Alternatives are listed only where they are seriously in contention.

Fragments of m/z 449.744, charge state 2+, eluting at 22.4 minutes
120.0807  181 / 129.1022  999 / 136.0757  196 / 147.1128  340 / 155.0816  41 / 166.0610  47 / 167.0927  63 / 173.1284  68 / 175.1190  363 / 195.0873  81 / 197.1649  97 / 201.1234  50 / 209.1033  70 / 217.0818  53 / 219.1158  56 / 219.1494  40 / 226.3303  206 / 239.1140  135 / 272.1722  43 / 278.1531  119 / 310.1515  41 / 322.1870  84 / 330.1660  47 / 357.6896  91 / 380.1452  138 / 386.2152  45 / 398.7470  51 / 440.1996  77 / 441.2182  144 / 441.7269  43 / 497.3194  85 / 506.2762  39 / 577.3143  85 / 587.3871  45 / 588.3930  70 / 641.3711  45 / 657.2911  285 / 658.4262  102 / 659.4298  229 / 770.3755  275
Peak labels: y1-H2O 129.1022, y1 147.1128, y6 770.3755, Y immonium 136.0757, y3 441.2182, y2 278.1531
Assignment: KKSNYMK [95%]
Mods: none
Cleavages seen: 4 of 6
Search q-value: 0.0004
Protein: C-C motif chemokine 25 (Ccl25, A6KQ79)
Taxon: Rattus norvegicus

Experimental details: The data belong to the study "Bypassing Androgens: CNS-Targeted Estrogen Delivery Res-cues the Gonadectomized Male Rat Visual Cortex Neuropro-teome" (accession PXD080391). The sample derives from Rattus norvegicus. enzyme=trypsin. Data were collected on Orbitrap Exploris 480.